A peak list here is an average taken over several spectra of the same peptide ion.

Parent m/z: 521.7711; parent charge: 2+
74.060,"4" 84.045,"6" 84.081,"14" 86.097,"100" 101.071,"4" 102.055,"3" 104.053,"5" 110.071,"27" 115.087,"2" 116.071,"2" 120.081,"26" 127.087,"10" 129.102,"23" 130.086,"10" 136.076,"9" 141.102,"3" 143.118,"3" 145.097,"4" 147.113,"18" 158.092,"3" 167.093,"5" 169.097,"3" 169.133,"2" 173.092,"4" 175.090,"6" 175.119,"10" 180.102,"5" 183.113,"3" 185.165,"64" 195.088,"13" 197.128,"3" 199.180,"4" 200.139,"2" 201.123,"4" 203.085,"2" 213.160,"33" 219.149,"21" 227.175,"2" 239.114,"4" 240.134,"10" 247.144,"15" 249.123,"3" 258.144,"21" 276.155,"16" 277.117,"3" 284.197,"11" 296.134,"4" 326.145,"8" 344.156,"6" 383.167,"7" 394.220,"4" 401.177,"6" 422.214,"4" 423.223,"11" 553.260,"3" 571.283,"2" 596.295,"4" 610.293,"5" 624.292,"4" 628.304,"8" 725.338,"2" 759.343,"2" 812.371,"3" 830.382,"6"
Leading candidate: LVAMGGIGHTS
Reliability: 0.99
Competing matches: none
Monoisotopic mass: 1041.5277 Da | Intensity explained: 52% | Order not fixed by the main ion series: L1-V2, G6-I7, H9-S11
Annotation:
344.156 → y_3 +HTS
401.177 → y_4 +G
571.283 → y_6 +GI
628.304 → y_7 +G
759.343 → y_8 +M
830.382 → y_9 +A
213.160 → b_2 +LV
284.197 → b_3 +A
326.145 → y_3-H2O
383.167 → y_4-H2O
610.293 → y_7-H2O
812.371 → y_9-H2O
185.165 → a_2
167.093 → int GH-CO
175.090 → int AM-CO
195.088 → int GH
203.085 → int AM
239.114 → int HT
296.134 → int GHT
74.060 → Imm-T
86.097 → Imm-L/I
104.053 → Imm-M
110.071 → Imm-H

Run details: The sample was obtained from Escherichia coli. Fragmentation technique: HCD.